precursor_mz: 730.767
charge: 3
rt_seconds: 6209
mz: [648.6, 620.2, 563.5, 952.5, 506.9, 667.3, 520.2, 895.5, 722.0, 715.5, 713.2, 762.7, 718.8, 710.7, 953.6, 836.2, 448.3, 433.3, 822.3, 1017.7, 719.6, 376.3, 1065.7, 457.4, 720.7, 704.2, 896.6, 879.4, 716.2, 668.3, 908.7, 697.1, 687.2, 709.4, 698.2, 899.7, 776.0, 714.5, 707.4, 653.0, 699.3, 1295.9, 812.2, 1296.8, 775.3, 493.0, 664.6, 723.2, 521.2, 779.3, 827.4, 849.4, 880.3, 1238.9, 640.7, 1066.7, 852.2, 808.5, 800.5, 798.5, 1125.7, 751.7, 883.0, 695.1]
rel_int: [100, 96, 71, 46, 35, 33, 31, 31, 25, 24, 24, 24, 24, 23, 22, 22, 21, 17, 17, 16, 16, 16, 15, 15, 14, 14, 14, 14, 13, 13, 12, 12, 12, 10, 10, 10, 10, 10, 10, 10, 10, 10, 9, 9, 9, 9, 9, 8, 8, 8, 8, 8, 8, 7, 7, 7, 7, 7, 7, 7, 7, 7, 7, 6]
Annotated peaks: 376.3 -> y1, 433.3 -> y2, 520.2 -> y3, 667.3 -> y4, 798.5 -> y5, 895.5 -> y6, 952.5 -> y7, 1065.7 -> y8, 457.4 -> b6++, 506.9 -> b7++, 1125.7 -> b8, 563.5 -> b8++, 1238.9 -> b9, 620.2 -> b9++, 1295.9 -> b10, 648.6 -> b10++, 697.1 -> b11++, 762.7 -> b12++, 836.2 -> b13++, 879.4 -> b14++, 448.3 -> y6++ or b6-H2O++, 521.2 -> y3 13C, 668.3 -> y4 13C, 896.6 -> y6 13C, 953.6 -> y7 13C, 1066.7 -> y8 13C, 1296.8 -> b10 13C
Possible peptides:
1. [TMT6plex]-TRGQIQVILGPMFSGK[TMT6plex]	0.99
PTMs: a TMT 6/10/11-plex tag on the N-terminus and a TMT 6/10/11-plex tag on K16
Elemental formula: C93[13C]8H170N24[15N]2O25S
Share of listed intensity explained: 62%
Cleavages seen: 10 of 15
Organism: Homo sapiens
Residues the ladder does not order: T1-Q6

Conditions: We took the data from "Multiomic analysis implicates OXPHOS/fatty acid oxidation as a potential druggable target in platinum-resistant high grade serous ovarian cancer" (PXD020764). Organism: Homo sapiens. Proteins were cut into peptides with trypsin. Fragmentation by CID; spectra measured on Orbitrap Fusion. The fragment scans are low resolution (about ±0.5 m/z).